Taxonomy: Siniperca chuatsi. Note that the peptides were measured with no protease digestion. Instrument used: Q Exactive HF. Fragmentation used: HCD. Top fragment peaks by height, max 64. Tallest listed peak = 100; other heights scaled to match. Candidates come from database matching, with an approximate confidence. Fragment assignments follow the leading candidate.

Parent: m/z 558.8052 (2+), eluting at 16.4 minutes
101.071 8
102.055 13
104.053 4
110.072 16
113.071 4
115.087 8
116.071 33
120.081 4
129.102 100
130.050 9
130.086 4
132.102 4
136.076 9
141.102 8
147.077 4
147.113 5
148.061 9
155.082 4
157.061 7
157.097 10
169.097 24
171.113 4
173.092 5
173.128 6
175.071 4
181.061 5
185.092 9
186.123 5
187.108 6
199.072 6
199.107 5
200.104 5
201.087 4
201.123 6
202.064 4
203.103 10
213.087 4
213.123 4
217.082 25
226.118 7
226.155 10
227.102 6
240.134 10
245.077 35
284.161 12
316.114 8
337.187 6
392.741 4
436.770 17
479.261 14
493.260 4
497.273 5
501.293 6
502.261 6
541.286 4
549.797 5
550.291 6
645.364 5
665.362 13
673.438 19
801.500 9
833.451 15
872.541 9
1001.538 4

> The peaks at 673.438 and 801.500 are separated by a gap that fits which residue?
Measured gap 128.062 versus residue mass 128.059: a match to glutamine (Q).

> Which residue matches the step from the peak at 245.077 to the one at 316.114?
Subtraction gives 71.037, which matches the residue mass of alanine (A) (71.037).

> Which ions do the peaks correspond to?
Imm-Q (101.071), Imm-E (102.055), y1 (132.102), a2 (217.082), b2 (245.077), b3 (316.114), y7-NH3^2+ (392.741), y8^2+ (436.770), b9^2+ (493.260), y9^2+ (501.293), prec-H2O^2+ (549.797), prec-NH3^2+ (550.291), y6 (673.438), y7 (801.500), y8 (872.541)

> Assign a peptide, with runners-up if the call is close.
DEAQSKRGIL
ID confidence: 99%
Also possible: none close

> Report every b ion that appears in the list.
b2, b3 and b9.

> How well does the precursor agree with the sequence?
Since the calculated m/z is 558.8040, the error works out to +2.1 ppm.

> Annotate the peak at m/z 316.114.
Assignment for m/z 316.114: b3, i.e. the first 3 residues (DEA), charge 1+.

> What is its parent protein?
Skeletal muscle alpha-actin (Q6TKP3), residues 58 to 67; number of other genes with the same peptide: 1.